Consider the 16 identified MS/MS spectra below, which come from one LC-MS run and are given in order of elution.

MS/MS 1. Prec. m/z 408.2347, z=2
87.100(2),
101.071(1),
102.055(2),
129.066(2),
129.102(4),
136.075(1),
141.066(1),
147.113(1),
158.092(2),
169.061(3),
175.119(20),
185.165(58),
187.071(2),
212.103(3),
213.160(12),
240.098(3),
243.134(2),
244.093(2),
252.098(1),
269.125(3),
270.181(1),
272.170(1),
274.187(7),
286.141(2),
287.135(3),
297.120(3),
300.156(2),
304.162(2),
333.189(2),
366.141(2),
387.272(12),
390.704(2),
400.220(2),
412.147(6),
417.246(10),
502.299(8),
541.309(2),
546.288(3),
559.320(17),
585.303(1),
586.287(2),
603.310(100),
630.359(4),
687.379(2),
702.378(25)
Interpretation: IVGEIER
Chance of being right: 99%
What each peak is: 102.055 [Imm-E] | 158.092 [y1-NH3+] | 175.119 [y1+] | 185.165 [a2+] | 213.160 [b2+] | 243.134 [EI internal] | 270.181 [b3+] | 286.141 [VGE internal] | 287.135 [y2-NH3+] | 300.156 [GEI internal] | 304.162 [y2+] | 400.220 [y3-NH3+] | 417.246 [y3+] | 546.288 [y4+] | 585.303 [y5-H2O+] | 586.287 [y5-NH3+] | 603.310 [y5+] | 702.378 [y6+]
Probable co-eluting peptide: EGAGDLVR (2+, m/z 408.71): 187.071 [b2+] | 274.187 [y2+] | 387.272 [y3+] | 502.299 [y4+] | 559.320 [y5+] | 630.359 [y6+] | 687.379 [y7+]

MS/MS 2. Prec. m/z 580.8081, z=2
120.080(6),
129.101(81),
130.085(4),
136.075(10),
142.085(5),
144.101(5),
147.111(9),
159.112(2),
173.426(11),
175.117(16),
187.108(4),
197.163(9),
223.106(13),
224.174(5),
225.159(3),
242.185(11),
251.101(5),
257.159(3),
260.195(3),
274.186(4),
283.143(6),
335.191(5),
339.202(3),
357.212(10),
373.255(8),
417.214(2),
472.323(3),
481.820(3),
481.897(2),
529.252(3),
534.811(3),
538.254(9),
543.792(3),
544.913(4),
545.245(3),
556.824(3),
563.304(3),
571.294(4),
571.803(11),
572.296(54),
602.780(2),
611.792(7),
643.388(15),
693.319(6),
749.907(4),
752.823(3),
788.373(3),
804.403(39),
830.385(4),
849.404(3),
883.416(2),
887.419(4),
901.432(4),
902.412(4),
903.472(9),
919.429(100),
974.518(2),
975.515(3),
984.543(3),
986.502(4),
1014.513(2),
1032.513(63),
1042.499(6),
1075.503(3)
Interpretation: KLDC[+58.0055]GNVVVR
Chance of being right: 90%
What each peak is: 175.117 [y1+] | 224.174 [b2-H2O+] | 225.159 [b2-NH3+] | 242.185 [b2+] | 257.159 [y2-NH3+] | 274.186 [y2+] | 339.202 [b3-H2O+] | 357.212 [b3+] | 373.255 [y3+] | 472.323 [y4+] | 571.803 [p-H2O++] | 572.296 [p-NH3++] | 643.388 [y6+] | 804.403 [y7+] | 887.419 [b8+] | 919.429 [y8+] | 986.502 [b9+] | 1032.513 [y9+]

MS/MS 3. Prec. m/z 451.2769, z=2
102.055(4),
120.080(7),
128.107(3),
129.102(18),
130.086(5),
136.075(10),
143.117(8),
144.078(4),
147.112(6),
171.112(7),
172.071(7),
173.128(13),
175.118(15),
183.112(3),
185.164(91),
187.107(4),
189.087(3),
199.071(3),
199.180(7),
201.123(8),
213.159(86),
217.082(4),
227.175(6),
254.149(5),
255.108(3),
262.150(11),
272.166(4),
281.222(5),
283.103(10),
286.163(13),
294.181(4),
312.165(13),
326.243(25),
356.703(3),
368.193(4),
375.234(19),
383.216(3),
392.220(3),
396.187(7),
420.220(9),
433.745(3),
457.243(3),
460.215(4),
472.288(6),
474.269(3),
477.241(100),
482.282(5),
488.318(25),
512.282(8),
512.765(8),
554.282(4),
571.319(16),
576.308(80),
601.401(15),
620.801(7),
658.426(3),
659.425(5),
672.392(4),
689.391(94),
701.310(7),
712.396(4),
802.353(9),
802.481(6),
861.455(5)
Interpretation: VLLVGGSTR
Chance of being right: 99%
What each peak is: 175.118 [y1+] | 185.164 [a2+] | 189.087 [ST internal] | 199.180 [LL-CO internal] | 213.159 [b2+] | 227.175 [LL internal] | 326.243 [b3+] | 420.220 [y4+] | 460.215 [y5-NH3+] | 477.241 [y5+] | 576.308 [y6+] | 689.391 [y7+] | 802.481 [y8+]

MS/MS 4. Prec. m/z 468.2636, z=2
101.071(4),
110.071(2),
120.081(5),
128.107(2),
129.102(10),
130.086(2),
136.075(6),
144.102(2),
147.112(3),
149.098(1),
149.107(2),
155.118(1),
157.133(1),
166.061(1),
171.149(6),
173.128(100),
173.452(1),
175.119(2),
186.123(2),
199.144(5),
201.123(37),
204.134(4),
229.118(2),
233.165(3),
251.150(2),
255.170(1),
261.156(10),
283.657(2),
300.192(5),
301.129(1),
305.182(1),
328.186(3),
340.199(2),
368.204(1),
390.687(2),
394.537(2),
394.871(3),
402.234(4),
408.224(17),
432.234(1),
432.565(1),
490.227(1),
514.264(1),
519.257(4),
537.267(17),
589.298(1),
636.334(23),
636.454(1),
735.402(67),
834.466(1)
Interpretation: TVVVEFGGK
Chance of being right: 99%
What each peak is: 120.081 [Imm-F] | 129.102 [y1-H2O+] | 130.086 [y1-NH3+] | 147.112 [y1+] | 171.149 [VV-CO internal] | 173.128 [a2+] | 186.123 [y2-H2O+] | 199.144 [VV internal] | 201.123 [b2+] | 204.134 [y2+] | 229.118 [VE internal] | 261.156 [y3+] | 300.192 [b3+] | 328.186 [VVE internal] | 368.204 [y7++] | 408.224 [y4+] | 519.257 [y5-H2O+] | 537.267 [y5+] | 636.334 [y6+] | 735.402 [y7+] | 834.466 [y8+]

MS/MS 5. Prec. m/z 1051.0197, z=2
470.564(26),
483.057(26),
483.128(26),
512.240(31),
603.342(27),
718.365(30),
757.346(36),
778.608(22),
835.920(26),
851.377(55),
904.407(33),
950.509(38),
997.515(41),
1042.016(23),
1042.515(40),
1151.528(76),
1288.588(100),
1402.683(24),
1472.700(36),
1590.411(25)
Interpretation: GANTSVVAIHGNFDDAQTGVK
Chance of being right: 90%
What each peak is: 512.240 [b6-H2O+] | 603.342 [y6+] | 718.365 [y7+] | 835.920 [y16++] | 950.509 [b10+] | 1042.016 [p-H2O++] | 1042.515 [p-NH3++] | 1151.528 [y11+] | 1288.588 [y12+] | 1472.700 [y14+]

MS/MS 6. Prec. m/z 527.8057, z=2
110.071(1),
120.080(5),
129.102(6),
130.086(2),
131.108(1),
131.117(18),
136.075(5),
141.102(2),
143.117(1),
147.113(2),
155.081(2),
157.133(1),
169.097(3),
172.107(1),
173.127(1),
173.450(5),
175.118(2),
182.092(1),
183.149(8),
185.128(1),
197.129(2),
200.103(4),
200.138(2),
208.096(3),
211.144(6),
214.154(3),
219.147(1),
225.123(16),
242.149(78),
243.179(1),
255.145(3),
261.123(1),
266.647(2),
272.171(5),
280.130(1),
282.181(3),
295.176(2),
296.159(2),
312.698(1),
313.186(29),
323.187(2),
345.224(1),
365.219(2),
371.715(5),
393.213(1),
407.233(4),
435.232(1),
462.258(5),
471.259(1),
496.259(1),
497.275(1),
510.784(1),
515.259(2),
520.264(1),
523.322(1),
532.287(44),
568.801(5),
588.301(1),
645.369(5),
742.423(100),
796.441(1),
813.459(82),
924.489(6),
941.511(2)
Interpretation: LQAPIPYPR
Chance of being right: 99%
What each peak is: 136.075 [Imm-Y] | 141.102 [AP-CO internal] | 169.097 [AP internal] | 172.107 [QA-CO internal] | 175.118 [y1+] | 183.149 [PI-CO internal] | 200.103 [QA internal] | 211.144 [PI internal] | 214.154 [a2+] | 225.123 [b2-NH3+] | 242.149 [b2+] | 255.145 [y2-NH3+] | 261.123 [PY internal] | 266.647 [y4++] | 272.171 [y2+] | 282.181 [API internal] | 295.176 [b3-H2O+] | 296.159 [b3-NH3+] | 313.186 [b3+] | 323.187 [y5++] | 371.715 [y6++] | 393.213 [b4-NH3+] | 407.233 [y7++] | 435.232 [y3+] | 471.259 [y8++] | 515.259 [y4-NH3+] | 523.322 [b5+] | 532.287 [y4+] | 645.369 [y5+] | 742.423 [y6+] | 813.459 [y7+] | 924.489 [y8-NH3+] | 941.511 [y8+]

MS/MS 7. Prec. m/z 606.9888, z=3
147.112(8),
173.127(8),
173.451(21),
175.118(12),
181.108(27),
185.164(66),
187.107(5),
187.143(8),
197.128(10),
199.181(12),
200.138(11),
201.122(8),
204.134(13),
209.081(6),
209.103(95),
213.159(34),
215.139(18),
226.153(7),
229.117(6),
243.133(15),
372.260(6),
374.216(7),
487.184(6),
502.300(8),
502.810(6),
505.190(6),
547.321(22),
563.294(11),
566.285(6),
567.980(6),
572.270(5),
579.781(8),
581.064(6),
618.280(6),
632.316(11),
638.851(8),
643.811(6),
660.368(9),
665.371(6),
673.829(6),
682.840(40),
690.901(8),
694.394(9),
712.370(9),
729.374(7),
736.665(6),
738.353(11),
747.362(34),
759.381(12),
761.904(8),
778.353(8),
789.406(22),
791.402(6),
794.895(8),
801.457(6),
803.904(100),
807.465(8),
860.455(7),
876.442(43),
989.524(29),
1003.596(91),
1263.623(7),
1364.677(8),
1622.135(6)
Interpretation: VIIETC[+58.0055]LLSEEEKVR
Chance of being right: 90%
What each peak is: 173.127 [LS-CO internal] | 175.118 [y1+] | 185.164 [a2+] | 201.122 [LS internal] | 213.159 [b2+] | 215.139 [IE-CO internal] | 243.133 [IE internal] | 632.316 [y10++] | 660.368 [y5+] | 673.829 [y11-H2O++] | 682.840 [y11++] | 738.353 [y12-H2O++] | 747.362 [y12++] | 789.406 [y6+] | 794.895 [y13-H2O++] | 803.904 [y13++] | 860.455 [y14++] | 876.442 [y7+] | 989.524 [y8+] | 1263.623 [y10+] | 1364.677 [y11+]

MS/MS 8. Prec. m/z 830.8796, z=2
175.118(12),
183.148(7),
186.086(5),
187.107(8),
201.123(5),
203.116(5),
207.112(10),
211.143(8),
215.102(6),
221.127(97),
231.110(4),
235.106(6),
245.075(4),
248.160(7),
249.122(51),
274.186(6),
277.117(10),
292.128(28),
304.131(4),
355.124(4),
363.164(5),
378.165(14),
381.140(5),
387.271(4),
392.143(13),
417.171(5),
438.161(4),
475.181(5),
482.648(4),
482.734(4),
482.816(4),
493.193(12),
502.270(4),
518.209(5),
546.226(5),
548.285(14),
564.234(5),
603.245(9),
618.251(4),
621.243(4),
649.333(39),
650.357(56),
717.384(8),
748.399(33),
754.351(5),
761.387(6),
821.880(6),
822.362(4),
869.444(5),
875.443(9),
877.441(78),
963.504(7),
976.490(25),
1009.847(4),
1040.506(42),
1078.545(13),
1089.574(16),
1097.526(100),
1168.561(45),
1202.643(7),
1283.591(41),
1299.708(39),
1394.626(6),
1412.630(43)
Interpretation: TFEDAGYEVTC[+58.0055]LVR
Chance of being right: 90%
What each peak is: 175.118 [y1+] | 201.123 [VT internal] | 221.127 [a2+] | 231.110 [b2-H2O+] | 245.075 [ED internal] | 249.122 [b2+] | 274.186 [y2+] | 277.117 [FE internal] | 292.128 [AGY internal] | 378.165 [b3+] | 387.271 [y3+] | 392.143 [FED internal] | 475.181 [b4-H2O+] | 493.193 [b4+] | 548.285 [y4+] | 564.234 [b5+] | 603.245 [b6-H2O+] | 621.243 [b6+] | 649.333 [y5+] | 748.399 [y6+] | 821.880 [p-H2O++] | 822.362 [p-NH3++] | 877.441 [y7+] | 1040.506 [y8+] | 1097.526 [y9+] | 1168.561 [y10+] | 1283.591 [y11+] | 1394.626 [y12-H2O+] | 1412.630 [y12+]

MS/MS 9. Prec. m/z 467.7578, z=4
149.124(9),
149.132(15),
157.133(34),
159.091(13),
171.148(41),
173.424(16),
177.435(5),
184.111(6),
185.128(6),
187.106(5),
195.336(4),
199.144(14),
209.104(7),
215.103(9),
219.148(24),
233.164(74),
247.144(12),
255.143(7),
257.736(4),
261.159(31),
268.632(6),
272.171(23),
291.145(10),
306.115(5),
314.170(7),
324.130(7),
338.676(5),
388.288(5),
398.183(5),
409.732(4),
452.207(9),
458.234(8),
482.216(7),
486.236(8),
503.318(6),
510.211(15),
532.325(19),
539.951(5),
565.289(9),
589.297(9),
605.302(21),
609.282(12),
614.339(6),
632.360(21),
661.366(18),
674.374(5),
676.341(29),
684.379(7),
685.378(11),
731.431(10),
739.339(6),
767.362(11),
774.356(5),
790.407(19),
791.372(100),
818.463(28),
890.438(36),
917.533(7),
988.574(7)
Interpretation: AIWQHIMAVSVEDLKK
Chance of being right: 99%
What each peak is: 157.133 [a2+] | 159.091 [Imm-W] | 185.128 [b2+] | 388.288 [y3+] | 409.732 [y7++] | 503.318 [y4+] | 614.339 [y5-H2O+] | 632.360 [y5+] | 685.378 [y12++] | 731.431 [y6+] | 818.463 [y7+] | 917.533 [y8+] | 988.574 [y9+]
Probable co-eluting peptide: HADWVEEFLPR (3+, m/z 466.90): 209.104 [b2+] | 272.171 [y2+] | 324.130 [b3+] | 510.211 [b4+] | 532.325 [y4+] | 661.366 [y5+] | 790.407 [y6+]

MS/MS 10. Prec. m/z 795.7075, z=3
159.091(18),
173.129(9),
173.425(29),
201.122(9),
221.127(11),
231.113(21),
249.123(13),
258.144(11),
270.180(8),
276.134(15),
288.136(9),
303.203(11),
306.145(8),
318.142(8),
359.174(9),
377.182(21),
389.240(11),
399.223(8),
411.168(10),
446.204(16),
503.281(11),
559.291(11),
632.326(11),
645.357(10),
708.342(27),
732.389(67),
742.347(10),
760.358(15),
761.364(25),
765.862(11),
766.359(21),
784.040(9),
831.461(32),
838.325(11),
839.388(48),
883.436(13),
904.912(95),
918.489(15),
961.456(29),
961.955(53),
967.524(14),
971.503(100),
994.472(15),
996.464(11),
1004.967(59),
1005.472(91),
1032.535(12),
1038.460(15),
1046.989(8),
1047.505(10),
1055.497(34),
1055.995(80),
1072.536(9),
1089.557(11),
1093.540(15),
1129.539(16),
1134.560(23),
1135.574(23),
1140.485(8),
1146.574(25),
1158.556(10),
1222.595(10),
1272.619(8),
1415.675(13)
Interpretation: AGFTSIMFDGSHYPIEENIEK
Chance of being right: 99%
What each peak is: 173.129 [SI-CO internal] | 201.122 [SI internal] | 221.127 [FT-CO internal] | 231.113 [FT-H2O internal] | 249.123 [FT internal] | 258.144 [y2-H2O+] | 276.134 [b3+] | 288.136 [GFT-H2O internal] | 306.145 [GFT internal] | 359.174 [b4-H2O+] | 377.182 [b4+] | 389.240 [y3+] | 446.204 [b5-H2O+] | 503.281 [y4+] | 559.291 [b6-H2O+] | 632.326 [y5+] | 708.342 [b7+] | 761.364 [y6+] | 765.862 [y13++] | 766.359 [y13++ isotope] | 839.388 [y14++] | 904.912 [y15++] | 961.456 [y16++] | 961.955 [y16++ isotope] | 971.503 [y8+] | 996.464 [y17-NH3++] | 1004.967 [y17++] | 1005.472 [y17++ isotope] | 1055.497 [b19++] | 1055.995 [b19++ isotope] | 1134.560 [y9+] | 1415.675 [y12+]

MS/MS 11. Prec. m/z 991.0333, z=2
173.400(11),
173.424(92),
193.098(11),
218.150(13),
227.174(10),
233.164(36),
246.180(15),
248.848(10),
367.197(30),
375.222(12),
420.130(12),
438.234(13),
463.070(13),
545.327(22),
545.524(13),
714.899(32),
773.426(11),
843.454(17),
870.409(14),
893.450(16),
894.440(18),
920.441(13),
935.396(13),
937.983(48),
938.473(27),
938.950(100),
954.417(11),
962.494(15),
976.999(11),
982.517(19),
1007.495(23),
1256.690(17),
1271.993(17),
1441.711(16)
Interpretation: (pyro)-QALAADTANQLKEVGIEVK
Chance of being right: 90%
What each peak is: 246.180 [y2+] | 367.197 [b4+] | 375.222 [y3+] | 438.234 [b5+] | 545.327 [y5+] | 714.899 [y13++] | 843.454 [y16++] | 982.517 [p-NH3++]

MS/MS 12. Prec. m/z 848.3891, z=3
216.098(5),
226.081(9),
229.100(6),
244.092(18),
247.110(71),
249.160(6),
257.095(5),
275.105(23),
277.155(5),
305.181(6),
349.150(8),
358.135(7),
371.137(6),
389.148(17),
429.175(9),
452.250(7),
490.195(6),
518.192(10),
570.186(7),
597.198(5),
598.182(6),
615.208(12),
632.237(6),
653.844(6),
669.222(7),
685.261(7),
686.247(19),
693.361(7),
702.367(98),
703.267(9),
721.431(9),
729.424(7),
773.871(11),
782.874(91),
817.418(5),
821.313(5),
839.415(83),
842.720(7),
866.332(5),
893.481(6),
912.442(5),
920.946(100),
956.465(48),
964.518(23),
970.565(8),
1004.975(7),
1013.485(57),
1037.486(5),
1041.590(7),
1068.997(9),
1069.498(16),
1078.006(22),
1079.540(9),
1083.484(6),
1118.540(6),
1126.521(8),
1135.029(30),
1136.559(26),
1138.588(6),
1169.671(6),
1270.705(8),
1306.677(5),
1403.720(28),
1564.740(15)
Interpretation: C[+58.0055]LNENAYIC[+58.0055]PGLGDAGDRIFGTK
Chance of being right: 90%
What each peak is: 216.098 [NE-CO internal] | 226.081 [NE-H2O internal] | 244.092 [NE internal] | 247.110 [a2+] | 249.160 [YI-CO internal] | 257.095 [b2-H2O+] | 275.105 [b2+] | 277.155 [YI internal] | 305.181 [y3+] | 349.150 [NAY internal] | 358.135 [NEN internal] | 371.137 [b3-H2O+] | 389.148 [b3+] | 429.175 [NENA internal] | 452.250 [y4+] | 490.195 [a4+] | 518.192 [b4+] | 615.208 [b5-NH3+] | 632.237 [b5+] | 653.844 [y13++] | 685.261 [b6-H2O+] | 686.247 [b6-NH3+] | 693.361 [y14-H2O++] | 702.367 [y14++] | 703.267 [b6+] | 721.431 [y6+] | 773.871 [y15-H2O++] | 782.874 [y15++] | 839.415 [y16++] | 842.720 [p-NH3+++] | 866.332 [b7+] | 893.481 [y8+] | 920.946 [y17++] | 956.465 [y18++] | 964.518 [y9+] | 1004.975 [y19-NH3++] | 1013.485 [y19++] | 1068.997 [y20-H2O++] | 1069.498 [y20-NH3++] | 1078.006 [y20++] | 1079.540 [y10+] | 1126.521 [y21-NH3++] | 1135.029 [y21++] | 1136.559 [y11+] | 1306.677 [y13+] | 1403.720 [y14+] | 1564.740 [y15+]

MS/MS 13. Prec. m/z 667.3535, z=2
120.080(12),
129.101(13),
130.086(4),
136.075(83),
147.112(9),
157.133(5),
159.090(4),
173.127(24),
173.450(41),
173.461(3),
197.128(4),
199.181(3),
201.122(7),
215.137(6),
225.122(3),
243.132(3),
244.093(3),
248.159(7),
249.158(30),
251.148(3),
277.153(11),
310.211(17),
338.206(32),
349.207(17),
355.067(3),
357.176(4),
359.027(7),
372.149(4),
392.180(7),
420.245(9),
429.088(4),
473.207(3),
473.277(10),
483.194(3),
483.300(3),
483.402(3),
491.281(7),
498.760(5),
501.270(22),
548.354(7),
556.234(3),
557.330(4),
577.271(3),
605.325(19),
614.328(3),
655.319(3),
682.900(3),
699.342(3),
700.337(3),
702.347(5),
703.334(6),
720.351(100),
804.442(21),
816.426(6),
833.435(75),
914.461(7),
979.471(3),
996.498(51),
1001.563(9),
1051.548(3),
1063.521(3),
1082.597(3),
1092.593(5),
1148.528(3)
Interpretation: (pyro)-QLIYLDNAATTK
Chance of being right: 99%
What each peak is: 129.101 [y1-H2O+] | 130.086 [y1-NH3+] | 136.075 [Imm-Y] | 147.112 [y1+] | 197.128 [a2+] | 225.122 [b2+] | 248.159 [y2+] | 249.158 [IY-CO internal] | 277.153 [IY internal] | 310.211 [a3+] | 338.206 [b3+] | 349.207 [y3+] | 372.149 [DNAA internal] | 392.180 [YLD internal] | 420.245 [y4+] | 473.277 [a4+] | 491.281 [y5+] | 501.270 [b4+] | 605.325 [y6+] | 702.347 [y7-H2O+] | 720.351 [y7+] | 833.435 [y8+] | 914.461 [b8+] | 979.471 [y9-NH3+] | 996.498 [y9+]

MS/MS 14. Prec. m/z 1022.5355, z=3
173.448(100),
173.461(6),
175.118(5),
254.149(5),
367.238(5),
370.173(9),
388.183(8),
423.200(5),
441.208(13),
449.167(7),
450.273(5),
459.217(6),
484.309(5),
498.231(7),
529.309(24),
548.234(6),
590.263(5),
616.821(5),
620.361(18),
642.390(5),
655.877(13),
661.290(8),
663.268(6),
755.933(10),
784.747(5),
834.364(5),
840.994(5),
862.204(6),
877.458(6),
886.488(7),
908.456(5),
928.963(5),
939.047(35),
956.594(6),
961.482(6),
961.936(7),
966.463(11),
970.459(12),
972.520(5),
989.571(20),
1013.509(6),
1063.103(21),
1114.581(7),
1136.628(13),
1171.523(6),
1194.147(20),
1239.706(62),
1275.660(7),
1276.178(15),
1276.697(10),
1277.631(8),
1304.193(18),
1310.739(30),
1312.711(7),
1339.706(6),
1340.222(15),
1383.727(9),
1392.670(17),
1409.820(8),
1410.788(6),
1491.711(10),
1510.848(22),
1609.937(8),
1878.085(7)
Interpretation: ATAGSAGYDFFTPVAVTVAPGESVKIPTGVR
Chance of being right: 99%
What each peak is: 175.118 [y1+] | 370.173 [b5-H2O+] | 388.183 [b5+] | 441.208 [b6-H2O+] | 459.217 [b6+] | 498.231 [b7-H2O+] | 529.309 [y5+] | 620.361 [y12++] | 642.390 [y6+] | 655.877 [y13++] | 661.290 [b8-H2O+] | 755.933 [y15++] | 840.994 [y17++] | 939.047 [y19++] | 956.594 [y9+] | 989.571 [y20++] | 1063.103 [y21++] | 1136.628 [y22++] | 1171.523 [b12-H2O+] | 1194.147 [y23++] | 1239.706 [y12+] | 1275.660 [y24++] | 1304.193 [y25++] | 1310.739 [y13+] | 1339.706 [y26++] | 1409.820 [y14+] | 1510.848 [y15+] | 1609.937 [y16+]

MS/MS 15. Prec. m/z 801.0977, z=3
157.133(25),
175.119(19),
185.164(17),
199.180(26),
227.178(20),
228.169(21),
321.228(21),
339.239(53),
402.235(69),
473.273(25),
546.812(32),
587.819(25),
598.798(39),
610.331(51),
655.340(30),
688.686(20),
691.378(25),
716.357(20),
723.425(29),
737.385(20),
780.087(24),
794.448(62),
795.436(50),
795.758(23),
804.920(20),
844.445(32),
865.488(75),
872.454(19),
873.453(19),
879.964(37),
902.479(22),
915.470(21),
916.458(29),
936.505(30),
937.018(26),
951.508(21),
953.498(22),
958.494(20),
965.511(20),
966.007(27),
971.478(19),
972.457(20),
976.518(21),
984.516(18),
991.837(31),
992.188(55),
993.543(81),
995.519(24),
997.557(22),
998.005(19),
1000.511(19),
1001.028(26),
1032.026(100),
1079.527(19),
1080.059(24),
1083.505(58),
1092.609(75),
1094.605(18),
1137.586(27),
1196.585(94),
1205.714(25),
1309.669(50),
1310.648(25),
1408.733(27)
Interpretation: KPIPEEEMELIVQAALHAPSAK
Chance of being right: 99%
What each peak is: 199.180 [LI-CO internal] | 227.178 [LI internal] | 321.228 [b3-H2O+] | 339.239 [b3+] | 402.235 [y4+] | 473.273 [y5+] | 546.812 [y11++] | 598.798 [b10++] | 610.331 [y6+] | 655.340 [b11++] | 794.448 [y8+] | 865.488 [y9+] | 976.518 [y10-NH3+] | 993.543 [y10+] | 1032.026 [y19++] | 1080.059 [y20-NH3++] | 1083.505 [b9+] | 1092.609 [y11+] | 1196.585 [b10+] | 1205.714 [y12+] | 1309.669 [b11+] | 1408.733 [b12+]

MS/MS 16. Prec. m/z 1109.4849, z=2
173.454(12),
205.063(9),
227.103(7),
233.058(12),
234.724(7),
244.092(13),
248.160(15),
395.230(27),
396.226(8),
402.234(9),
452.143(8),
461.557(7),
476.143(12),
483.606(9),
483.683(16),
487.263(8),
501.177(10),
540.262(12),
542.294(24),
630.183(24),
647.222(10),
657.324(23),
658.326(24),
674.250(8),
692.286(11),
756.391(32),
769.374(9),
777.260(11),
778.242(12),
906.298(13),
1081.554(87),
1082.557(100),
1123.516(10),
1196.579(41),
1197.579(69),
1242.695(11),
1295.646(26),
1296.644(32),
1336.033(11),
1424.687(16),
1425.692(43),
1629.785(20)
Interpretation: AC[+58.0055]QDNGFEVDPEVVDFFTK
Chance of being right: 90%
What each peak is: 205.063 [a2+] | 227.103 [PE internal] | 233.058 [b2+] | 244.092 [QD internal] | 248.160 [y2+] | 395.230 [y3+] | 476.143 [b4+] | 540.262 [PEVVD internal] | 542.294 [y4+] | 630.183 [b6-NH3+] | 657.324 [y5+] | 756.391 [y6+] | 906.298 [b8-NH3+] | 1081.554 [y9+] | 1082.557 [y9+ isotope] | 1196.579 [y10+] | 1295.646 [y11+] | 1296.644 [y11+ isotope] | 1424.687 [y12+]

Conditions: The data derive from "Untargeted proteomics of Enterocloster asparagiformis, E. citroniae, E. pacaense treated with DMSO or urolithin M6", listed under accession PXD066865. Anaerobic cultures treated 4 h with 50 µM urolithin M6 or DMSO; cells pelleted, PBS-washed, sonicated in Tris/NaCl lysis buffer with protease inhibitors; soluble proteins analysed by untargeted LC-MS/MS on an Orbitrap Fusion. Sample conditions: material: cell lysate; treatment: vehicle (DMSO); time: 4 h. Protease: trypsin. Note that the instrument was Orbitrap Fusion.